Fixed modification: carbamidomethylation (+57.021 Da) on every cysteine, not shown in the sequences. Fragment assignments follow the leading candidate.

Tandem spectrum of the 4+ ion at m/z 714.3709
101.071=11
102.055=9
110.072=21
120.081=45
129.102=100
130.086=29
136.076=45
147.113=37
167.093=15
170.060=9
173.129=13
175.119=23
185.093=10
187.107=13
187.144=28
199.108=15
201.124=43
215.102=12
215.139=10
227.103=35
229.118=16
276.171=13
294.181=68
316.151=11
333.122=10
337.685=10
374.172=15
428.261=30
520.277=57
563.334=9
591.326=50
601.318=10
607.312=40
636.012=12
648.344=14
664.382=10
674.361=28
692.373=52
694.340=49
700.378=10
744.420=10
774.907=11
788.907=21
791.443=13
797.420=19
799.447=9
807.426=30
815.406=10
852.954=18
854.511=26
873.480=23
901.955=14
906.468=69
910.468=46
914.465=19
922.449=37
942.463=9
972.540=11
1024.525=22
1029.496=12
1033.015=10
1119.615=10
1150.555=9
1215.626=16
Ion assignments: 147.113 = y1, 294.181 = y2, 520.277 = y4, 607.312 = y5, 694.340 = y6, 807.426 = y7, 922.449 = y8, 1150.555 = y10, 428.261 = b4, 591.326 = b5, 692.373 = b6, 791.443 = b7, 906.468 = b8, 788.907 = b15(2+), 852.954 = b16(2+), 910.468 = b17(2+), 1024.525 = b19(2+), 129.102 = y1-H2O, 130.086 = y1-NH3, 276.171 = y2-H2O, 120.081 = b2-NH3(2+), 674.361 = b6-H2O, 337.685 = b6-H2O(2+), 901.955 = b17-NH3(2+), 563.334 = a5, 664.382 = a6, 173.129 = int(VT-CO), 185.093 = int(SP), 187.107 = int(VD-CO), 199.108 = int(PE-CO), 201.124 = int(VT), 215.102 = int(VD), 227.103 = int(PE), 229.118 = int(DI), 316.151 = int(TVD), 374.172 = int(PEF), 102.055 = Imm-E, 136.076 = Imm-Y
Rank 1: RVTAYTVDVTGREGAKDIDISSPEFK
Estimated confidence: secure, 99%
Monoisotopic mass: 2853.4509 Da
Order not shown by the fragments: R1-A4, V9-A15, P23-E24

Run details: The analysed material came from Homo sapiens. Sample conditions: material: peripheral blood mononuclear cells; treatment: inflammatory stimulation; extract: cytoplasmic protein fraction; method: Q Exactive, shotgun LC-MS/MS. The digestion used trypsin. Tandem mass spectra were obtained by HCD.